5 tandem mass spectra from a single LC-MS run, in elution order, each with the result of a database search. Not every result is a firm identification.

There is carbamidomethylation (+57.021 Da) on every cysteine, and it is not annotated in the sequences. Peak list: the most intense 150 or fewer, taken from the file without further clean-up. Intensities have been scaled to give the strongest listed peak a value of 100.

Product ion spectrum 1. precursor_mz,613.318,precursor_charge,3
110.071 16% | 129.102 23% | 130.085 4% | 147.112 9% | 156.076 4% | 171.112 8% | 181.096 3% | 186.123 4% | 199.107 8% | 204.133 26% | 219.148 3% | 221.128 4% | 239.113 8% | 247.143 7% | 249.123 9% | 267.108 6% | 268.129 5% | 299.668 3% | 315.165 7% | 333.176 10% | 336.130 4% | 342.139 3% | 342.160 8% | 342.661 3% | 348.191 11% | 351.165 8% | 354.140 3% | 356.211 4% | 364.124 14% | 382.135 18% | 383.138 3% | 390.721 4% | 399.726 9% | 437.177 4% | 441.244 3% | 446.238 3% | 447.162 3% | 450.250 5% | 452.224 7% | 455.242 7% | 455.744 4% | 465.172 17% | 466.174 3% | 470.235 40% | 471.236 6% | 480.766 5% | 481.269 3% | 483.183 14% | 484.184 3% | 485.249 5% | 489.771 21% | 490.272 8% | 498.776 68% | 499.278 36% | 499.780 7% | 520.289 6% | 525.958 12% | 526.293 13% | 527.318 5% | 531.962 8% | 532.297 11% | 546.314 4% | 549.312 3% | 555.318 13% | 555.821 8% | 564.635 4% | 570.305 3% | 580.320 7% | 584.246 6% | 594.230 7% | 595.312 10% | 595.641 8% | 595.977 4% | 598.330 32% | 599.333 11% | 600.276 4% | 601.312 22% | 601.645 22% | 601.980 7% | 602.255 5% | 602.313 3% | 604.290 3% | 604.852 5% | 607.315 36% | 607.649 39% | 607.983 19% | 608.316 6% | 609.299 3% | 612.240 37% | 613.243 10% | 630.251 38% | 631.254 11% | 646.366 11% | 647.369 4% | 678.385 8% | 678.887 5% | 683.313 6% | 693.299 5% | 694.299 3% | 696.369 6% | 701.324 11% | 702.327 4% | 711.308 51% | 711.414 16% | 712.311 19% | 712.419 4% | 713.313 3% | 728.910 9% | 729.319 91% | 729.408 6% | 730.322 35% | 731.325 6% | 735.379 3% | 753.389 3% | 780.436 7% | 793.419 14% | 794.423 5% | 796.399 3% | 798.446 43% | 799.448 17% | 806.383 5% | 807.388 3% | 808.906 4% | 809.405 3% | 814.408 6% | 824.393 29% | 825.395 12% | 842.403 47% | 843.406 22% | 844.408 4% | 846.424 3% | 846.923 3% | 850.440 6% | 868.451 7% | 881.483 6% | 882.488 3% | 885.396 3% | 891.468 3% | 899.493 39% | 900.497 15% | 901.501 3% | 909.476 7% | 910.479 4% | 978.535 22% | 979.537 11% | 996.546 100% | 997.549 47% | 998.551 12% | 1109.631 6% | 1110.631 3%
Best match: EDHTFVLPTSIKHEGK, probability 0.99
Formula: C82H128N22O26
Share of listed intensity explained: 81%
From protein: Cell surface protein (CTM46_09685, A0A2D3LML3)
Marked peaks:
immonium H: 110.071
y1-H2O: 129.102
y1-NH3: 130.085
y1: 147.112
PT-CO internal: 171.112
PT-H2O internal: 181.096
y2-H2O: 186.123
PT internal: 199.107
y2: 204.133
FV-CO internal: 219.148
TF-CO internal: 221.128
HT internal: 239.113
FV internal: 247.143
TF internal: 249.123
HE internal: 267.108
y5^2: 299.668
y3-H2O: 315.165
y3: 333.176
TFV internal: 348.191
a3: 354.140
y6^2: 356.211
b3-H2O: 364.124
b3: 382.135
b3 isotope: 383.138
y7-H2O^2: 390.721
y7^2: 399.726
y8-H2O^2: 441.244
y8^2: 450.250
y4-H2O: 452.224
b4-H2O: 465.172
b4-H2O isotope: 466.174
y4: 470.235
y4 isotope: 471.236
b4: 483.183
b4 isotope: 484.184
HTFV internal: 485.249
y9-H2O^2: 489.771
y9-H2O^2 isotope: 490.272
y9^2: 498.776
y9^2 isotope: 499.278
y9^2 2nd isotope: 499.780
PTSIK internal: 527.318
y14^3: 531.962
y14^3 isotope: 532.297
y10-H2O^2: 546.314
y10^2: 555.318
y10^2 isotope: 555.821
y15^3: 570.305
y5-H2O: 580.320
y5: 598.330
y5 isotope: 599.333
a5: 602.255
y11^2: 604.852
parent-H2O^3: 607.315
parent-H2O^3 isotope: 607.649
parent-H2O^3 2nd isotope: 607.983
parent-H2O^3 3rd isotope: 608.316
b5: 630.251
b5 isotope: 631.254
y12^2: 678.385
y12^2 isotope: 678.887
a6: 701.324
a6 isotope: 702.327
b6-H2O: 711.308
y6: 711.414
b6-H2O isotope: 712.311
y6 isotope: 712.419
b6-H2O 2nd isotope: 713.313
y13^2: 728.910
b6: 729.319
y13^2 isotope: 729.408
b6 isotope: 730.322
b6 2nd isotope: 731.325
b13^2: 753.389
y7-H2O: 780.436
y7: 798.446
y7 isotope: 799.448
b14-H2O^2: 808.906
b14-H2O^2 isotope: 809.405
a7: 814.408
b7-H2O: 824.393
b7-H2O isotope: 825.395
b7: 842.403
b7 isotope: 843.406
b7 2nd isotope: 844.408
b15^2: 846.424
b15^2 isotope: 846.923
y8-H2O: 881.483
y8-H2O isotope: 882.488
y8: 899.493
y8 isotope: 900.497
y8 2nd isotope: 901.501
y9-H2O: 978.535
y9-H2O isotope: 979.537
y9: 996.546
y9 isotope: 997.549
y9 2nd isotope: 998.551
y10: 1109.631
y10 isotope: 1110.631

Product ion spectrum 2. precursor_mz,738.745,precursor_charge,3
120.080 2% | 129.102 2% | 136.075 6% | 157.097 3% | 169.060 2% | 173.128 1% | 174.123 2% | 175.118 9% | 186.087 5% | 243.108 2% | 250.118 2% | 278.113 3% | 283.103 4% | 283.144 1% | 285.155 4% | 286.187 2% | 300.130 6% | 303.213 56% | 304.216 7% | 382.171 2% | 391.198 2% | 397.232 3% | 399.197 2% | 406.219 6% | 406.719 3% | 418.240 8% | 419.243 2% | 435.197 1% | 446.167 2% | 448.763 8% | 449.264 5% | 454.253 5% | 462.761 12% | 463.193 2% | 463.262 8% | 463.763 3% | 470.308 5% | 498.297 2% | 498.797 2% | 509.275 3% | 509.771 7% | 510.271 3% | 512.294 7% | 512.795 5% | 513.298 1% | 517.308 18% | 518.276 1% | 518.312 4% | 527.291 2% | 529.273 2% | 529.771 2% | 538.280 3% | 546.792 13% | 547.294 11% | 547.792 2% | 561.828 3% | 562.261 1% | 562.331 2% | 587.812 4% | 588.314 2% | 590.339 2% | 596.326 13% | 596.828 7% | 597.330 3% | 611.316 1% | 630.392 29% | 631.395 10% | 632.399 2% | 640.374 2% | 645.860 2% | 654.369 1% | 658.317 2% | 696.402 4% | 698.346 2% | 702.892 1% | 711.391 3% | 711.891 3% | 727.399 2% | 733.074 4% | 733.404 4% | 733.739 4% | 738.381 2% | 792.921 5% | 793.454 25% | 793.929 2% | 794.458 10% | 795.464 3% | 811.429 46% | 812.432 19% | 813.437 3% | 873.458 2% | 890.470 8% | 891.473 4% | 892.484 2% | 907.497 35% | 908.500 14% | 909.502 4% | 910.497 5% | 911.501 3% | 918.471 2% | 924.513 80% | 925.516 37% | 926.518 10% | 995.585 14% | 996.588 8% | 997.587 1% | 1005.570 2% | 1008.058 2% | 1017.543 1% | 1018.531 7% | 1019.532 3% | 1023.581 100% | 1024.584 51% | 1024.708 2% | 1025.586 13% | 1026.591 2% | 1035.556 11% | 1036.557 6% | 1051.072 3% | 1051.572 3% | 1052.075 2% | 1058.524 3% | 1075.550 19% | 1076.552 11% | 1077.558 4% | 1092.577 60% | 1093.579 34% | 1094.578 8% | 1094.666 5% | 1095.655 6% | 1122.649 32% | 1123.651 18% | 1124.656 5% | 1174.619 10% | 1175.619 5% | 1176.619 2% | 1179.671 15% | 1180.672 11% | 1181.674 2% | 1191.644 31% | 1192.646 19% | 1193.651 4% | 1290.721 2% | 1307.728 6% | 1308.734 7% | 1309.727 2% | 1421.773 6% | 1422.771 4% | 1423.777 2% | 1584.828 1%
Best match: ISIRPEDLVVGQNYIVDKR, probability 0.99
Formula: C98H164N28O30
Share of listed intensity explained: 93%
Marked peaks:
VG-CO internal: 129.102
immonium Y: 136.075
VG internal: 157.097
a2: 173.128
y1: 175.118
GQ internal: 186.087
QN internal: 243.108
NY-CO internal: 250.118
NY internal: 278.113
VGQ internal: 285.155
y2-NH3: 286.187
GQN internal: 300.130
y2: 303.213
y2 isotope: 304.216
NYI internal: 391.198
y6^2: 397.232
VGQN internal: 399.197
b7^2: 406.219
b7^2 isotope: 406.719
y3: 418.240
y3 isotope: 419.243
y7^2: 454.253
b8^2: 462.761
GQNY internal: 463.193
b8^2 isotope: 463.262
b8^2 2nd isotope: 463.763
b4: 470.308
y8-H2O^2: 509.275
y8-NH3^2: 509.771
y8-NH3^2 isotope: 510.271
b9^2: 512.294
b9^2 isotope: 512.795
b9^2 2nd isotope: 513.298
y4: 517.308
y4 isotope: 518.312
y9-NH3^2: 538.280
y9^2: 546.792
y9^2 isotope: 547.294
y9^2 2nd isotope: 547.792
b10^2: 561.828
b10^2 isotope: 562.331
y10-NH3^2: 587.812
y10-NH3^2 isotope: 588.314
b11^2: 590.339
y10^2: 596.326
y10^2 isotope: 596.828
y10^2 2nd isotope: 597.330
y5: 630.392
y5 isotope: 631.395
y5 2nd isotope: 632.399
y11^2: 645.860
b12^2: 654.369
b6: 696.402
b13^2: 711.391
b13^2 isotope: 711.891
parent-NH3^3: 733.074
parent-NH3^3 isotope: 733.404
parent-NH3^3 2nd isotope: 733.739
b14^2: 792.921
y6: 793.454
y6 isotope: 794.458
y6 2nd isotope: 795.464
b7: 811.429
b7 isotope: 812.432
b7 2nd isotope: 813.437
y7-NH3: 890.470
y7-NH3 isotope: 891.473
y7: 907.497
y7 isotope: 908.500
y7 2nd isotope: 909.502
b8: 924.513
b8 isotope: 925.516
b8 2nd isotope: 926.518
a9: 995.585
a9 isotope: 996.588
a9 2nd isotope: 997.587
b9-H2O: 1005.570
y8-H2O: 1017.543
y8-NH3: 1018.531
y8-NH3 isotope: 1019.532
b9: 1023.581
b9 isotope: 1024.584
b9 2nd isotope: 1025.586
b9 3rd isotope: 1026.591
y8: 1035.556
y8 isotope: 1036.557
y18^2: 1051.072
y18^2 isotope: 1051.572
y18^2 2nd isotope: 1052.075
y9-NH3: 1075.550
y9-NH3 isotope: 1076.552
y9-NH3 2nd isotope: 1077.558
y9: 1092.577
y9 isotope: 1093.579
y9 2nd isotope: 1094.578
b10: 1122.649
b10 isotope: 1123.651
b10 2nd isotope: 1124.656
y10-NH3: 1174.619
y10-NH3 isotope: 1175.619
y10-NH3 2nd isotope: 1176.619
b11: 1179.671
b11 isotope: 1180.672
b11 2nd isotope: 1181.674
y10: 1191.644
y10 isotope: 1192.646
y10 2nd isotope: 1193.651
y11: 1290.721
b12: 1307.728
b12 isotope: 1308.734
b12 2nd isotope: 1309.727
b13: 1421.773
b13 isotope: 1422.771
b13 2nd isotope: 1423.777
b14: 1584.828

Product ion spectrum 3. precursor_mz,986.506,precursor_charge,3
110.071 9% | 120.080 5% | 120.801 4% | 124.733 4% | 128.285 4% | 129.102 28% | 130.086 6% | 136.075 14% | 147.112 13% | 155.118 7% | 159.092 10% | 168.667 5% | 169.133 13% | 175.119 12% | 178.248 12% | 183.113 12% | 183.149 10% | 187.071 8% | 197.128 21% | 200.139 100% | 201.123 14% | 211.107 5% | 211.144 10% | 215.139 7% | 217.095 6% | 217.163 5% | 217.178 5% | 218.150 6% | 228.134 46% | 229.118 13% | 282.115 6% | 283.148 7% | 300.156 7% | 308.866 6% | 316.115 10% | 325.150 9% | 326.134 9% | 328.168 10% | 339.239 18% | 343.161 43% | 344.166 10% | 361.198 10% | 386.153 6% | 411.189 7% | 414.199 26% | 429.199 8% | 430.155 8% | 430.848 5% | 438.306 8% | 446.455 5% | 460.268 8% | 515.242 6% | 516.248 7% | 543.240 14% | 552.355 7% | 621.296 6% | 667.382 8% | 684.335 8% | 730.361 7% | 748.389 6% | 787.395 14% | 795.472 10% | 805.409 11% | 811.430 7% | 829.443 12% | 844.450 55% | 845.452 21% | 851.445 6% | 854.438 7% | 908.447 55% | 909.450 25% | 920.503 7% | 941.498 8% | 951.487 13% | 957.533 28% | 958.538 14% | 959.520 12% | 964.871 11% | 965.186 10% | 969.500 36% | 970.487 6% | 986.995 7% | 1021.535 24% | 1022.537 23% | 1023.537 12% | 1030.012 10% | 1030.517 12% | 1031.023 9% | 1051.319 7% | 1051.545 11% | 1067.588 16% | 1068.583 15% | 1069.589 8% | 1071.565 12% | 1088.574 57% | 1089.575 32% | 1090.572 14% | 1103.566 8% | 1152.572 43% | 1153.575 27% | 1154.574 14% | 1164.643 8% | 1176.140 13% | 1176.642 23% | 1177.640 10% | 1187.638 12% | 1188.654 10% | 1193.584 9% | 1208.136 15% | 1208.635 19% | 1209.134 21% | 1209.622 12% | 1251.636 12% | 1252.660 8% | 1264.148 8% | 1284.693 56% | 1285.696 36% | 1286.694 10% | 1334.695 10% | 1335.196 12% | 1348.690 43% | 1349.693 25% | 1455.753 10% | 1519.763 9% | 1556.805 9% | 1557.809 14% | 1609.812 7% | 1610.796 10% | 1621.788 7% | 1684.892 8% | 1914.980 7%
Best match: NIDAEPIKVNDKTGNPVMIGMM[Oxidation]LVWR, probability 0.55; or NIDAEPIKVNDKTGNPVMIGM[Oxidation]MLVWR, probability 0.45
Marked peaks, assuming the first:
immonium W: 159.092
y1: 175.119
a2: 200.139
b2-NH3: 211.107
b2: 228.134
IDA internal: 300.156
DAE internal: 316.115
b3-H2O: 325.150
b3-NH3: 326.134
PVM internal: 328.168
PIK internal: 339.239
b3: 343.161
b3 isotope: 344.166
y2: 361.198
b4: 414.199
IDAE internal: 429.199
PIKV internal: 438.306
y3: 460.268
a5: 515.242
b5: 543.240
b14^2: 748.389
b15^2: 805.409
y7-CH4SO: 844.450
y7-CH4SO isotope: 845.452
y7: 908.447
y7 isotope: 909.450
y8-CH4SO: 957.533
y8-CH4SO isotope: 958.538
y8: 1021.535
y8 isotope: 1022.537
y8 2nd isotope: 1023.537
y18-H2O^2: 1030.012
y18-H2O^2 isotope: 1030.517
y18-H2O^2 2nd isotope: 1031.023
y9-CH4SO: 1088.574
y9-CH4SO isotope: 1089.575
y9-CH4SO 2nd isotope: 1090.572
y9: 1152.572
y9 isotope: 1153.575
y9 2nd isotope: 1154.574
y21-CH4SO^2: 1176.140
y21-CH4SO^2 isotope: 1176.642
y10-CH4SO: 1187.638
y21^2: 1208.136
y21^2 isotope: 1208.635
y21^2 2nd isotope: 1209.134
y10: 1251.636
y22-NH3^2: 1264.148
y11-CH4SO: 1284.693
y11-CH4SO isotope: 1285.696
y11-CH4SO 2nd isotope: 1286.694
y11: 1348.690
y11 isotope: 1349.693
y13-CH4SO: 1455.753
y13: 1519.763
y14-CH4SO: 1556.805
y14-CH4SO isotope: 1557.809
b15: 1609.812
y15-CH4SO: 1684.892

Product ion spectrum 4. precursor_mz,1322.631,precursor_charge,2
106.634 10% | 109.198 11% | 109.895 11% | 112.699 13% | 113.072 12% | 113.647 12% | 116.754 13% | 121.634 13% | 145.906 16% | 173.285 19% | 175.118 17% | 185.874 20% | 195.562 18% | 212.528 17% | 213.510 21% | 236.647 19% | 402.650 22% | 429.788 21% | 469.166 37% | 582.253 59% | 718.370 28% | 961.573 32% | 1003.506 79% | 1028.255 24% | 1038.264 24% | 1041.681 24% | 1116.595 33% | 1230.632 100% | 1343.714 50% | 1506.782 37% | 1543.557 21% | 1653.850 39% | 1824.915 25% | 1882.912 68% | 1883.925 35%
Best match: QADGNLYGGDFYINLGEVSEDVLR, probability 0.90
Formula: C116H174N30O41
Share of listed intensity explained: 58%
Marked peaks:
y1: 175.118
b5-NH3: 469.166
b6-NH3: 582.253
y6: 718.370
y9: 1003.506
y10: 1116.595
y11: 1230.632
y12: 1343.714
y13: 1506.782
y14: 1653.850
y17: 1882.912
y17 isotope: 1883.925

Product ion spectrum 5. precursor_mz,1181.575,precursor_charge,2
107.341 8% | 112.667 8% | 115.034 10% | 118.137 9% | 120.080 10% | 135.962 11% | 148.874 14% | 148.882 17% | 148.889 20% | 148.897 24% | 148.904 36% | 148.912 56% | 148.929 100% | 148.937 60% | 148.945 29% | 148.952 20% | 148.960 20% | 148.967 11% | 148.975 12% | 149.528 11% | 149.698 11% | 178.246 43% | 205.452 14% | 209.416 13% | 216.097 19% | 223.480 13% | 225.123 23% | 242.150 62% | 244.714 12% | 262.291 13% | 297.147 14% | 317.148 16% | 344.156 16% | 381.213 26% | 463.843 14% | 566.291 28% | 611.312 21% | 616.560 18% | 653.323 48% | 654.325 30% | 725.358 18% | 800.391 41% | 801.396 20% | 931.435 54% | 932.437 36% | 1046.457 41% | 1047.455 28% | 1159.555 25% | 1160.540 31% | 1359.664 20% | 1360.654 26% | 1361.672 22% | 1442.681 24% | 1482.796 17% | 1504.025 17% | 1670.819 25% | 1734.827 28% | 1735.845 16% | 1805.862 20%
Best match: LQSQTAGGLM[Oxidation]SLLDMFSGGAFSK, probability 0.90
Formula: C102H164N26O34S2
Share of listed intensity explained: 39%
From protein: Protein translocase subunit SecY (secY, A0A0H5B617)
Marked peaks:
immonium F: 120.080
b2-NH3: 225.123
b2: 242.150
SQT internal: 317.148
QSQ internal: 344.156
y3: 381.213
y6: 566.291
b6-H2O: 611.312
y7: 653.323
y7 isotope: 654.325
b8-H2O: 725.358
y8: 800.391
y8 isotope: 801.396
y9: 931.435
y9 isotope: 932.437
y10: 1046.457
y10 isotope: 1047.455
y11: 1159.555
y13: 1359.664

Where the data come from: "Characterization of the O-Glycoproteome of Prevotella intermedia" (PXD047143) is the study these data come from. Source species: Prevotella intermedia ATCC 25611 = DSM 20706. Digestion protease: trypsin. The measurements were made on Orbitrap Fusion Lumos.